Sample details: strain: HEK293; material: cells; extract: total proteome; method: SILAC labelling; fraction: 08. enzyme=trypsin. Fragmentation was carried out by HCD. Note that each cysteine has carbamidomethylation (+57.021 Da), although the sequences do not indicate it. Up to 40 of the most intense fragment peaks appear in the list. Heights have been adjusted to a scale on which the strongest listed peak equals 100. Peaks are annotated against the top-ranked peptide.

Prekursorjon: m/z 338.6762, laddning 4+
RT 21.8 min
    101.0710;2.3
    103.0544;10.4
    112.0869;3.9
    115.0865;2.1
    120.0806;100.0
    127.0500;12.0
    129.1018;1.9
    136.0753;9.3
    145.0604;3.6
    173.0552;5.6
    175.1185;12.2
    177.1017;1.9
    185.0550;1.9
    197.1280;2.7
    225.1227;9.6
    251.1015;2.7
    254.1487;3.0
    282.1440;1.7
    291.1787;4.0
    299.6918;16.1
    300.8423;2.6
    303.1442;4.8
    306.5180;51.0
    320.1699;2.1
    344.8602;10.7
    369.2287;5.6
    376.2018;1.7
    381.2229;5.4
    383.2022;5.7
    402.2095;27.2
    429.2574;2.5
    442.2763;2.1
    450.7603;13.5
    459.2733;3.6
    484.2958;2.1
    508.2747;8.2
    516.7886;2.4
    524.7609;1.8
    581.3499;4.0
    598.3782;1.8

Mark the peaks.
120.08  F immonium
306.52  y7+++
402.21  y10+++
299.69  y5++
450.76  y7-NH3++
175.12  y1+
344.86  y8+++
136.08  Y immonium
508.27  y8-NH3++
383.20  y9+++
173.06  int. GD
369.23  y6-NH3++
291.18  y5-NH3++
581.35  y5-NH3+
112.09  R-NH3 immonium
459.27  y7++
145.06  int. GD-CO
516.79  y8++
320.17  int. YR
484.30  y4-NH3+
177.10  a2+
598.38  y5+

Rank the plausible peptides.
* FGDDYRPGLRR: confident, 99%

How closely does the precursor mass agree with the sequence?
Error -2.6 ppm vs. calculated m/z 338.6771.